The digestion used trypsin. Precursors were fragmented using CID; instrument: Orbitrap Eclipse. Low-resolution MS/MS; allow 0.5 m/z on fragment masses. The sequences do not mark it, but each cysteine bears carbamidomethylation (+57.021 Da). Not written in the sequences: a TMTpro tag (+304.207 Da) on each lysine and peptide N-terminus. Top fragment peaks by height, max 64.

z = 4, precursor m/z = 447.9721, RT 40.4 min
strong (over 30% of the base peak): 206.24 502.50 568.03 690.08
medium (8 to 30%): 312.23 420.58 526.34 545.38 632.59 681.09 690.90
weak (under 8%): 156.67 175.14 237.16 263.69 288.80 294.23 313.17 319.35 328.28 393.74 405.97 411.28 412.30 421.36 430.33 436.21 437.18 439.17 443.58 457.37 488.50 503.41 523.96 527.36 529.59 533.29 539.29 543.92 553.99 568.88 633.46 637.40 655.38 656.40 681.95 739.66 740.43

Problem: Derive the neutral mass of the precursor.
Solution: Using (m/z − 1.00728) × 4, the mass is 1787.859 Da.

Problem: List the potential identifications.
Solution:
1. DRTYYMEDVHR [99%]

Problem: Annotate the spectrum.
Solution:
ion	m/z
y2^2	156.67
y1	175.14
y3^2	206.24
y4^2	263.69
y2	312.23
y3	411.28
y3 iso1	412.30
b5^2	502.50
y4	526.34
y4 iso1	527.36
b6^2	568.03
b7^2	632.59
y5-H2O	637.40
y5	655.38
y5 iso1	656.40
b8-H2O^2	681.09
b8^2	690.08

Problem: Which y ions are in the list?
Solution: y1, y2, y3, y4 and y5.

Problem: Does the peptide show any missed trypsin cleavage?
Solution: 1 skipped, after R2.

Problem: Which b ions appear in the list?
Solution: b5, b6, b7 and b8.

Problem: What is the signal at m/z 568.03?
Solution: The signal at m/z 568.03 is annotated b6^2: the first 6 residues (DRTYYM), charge 2+.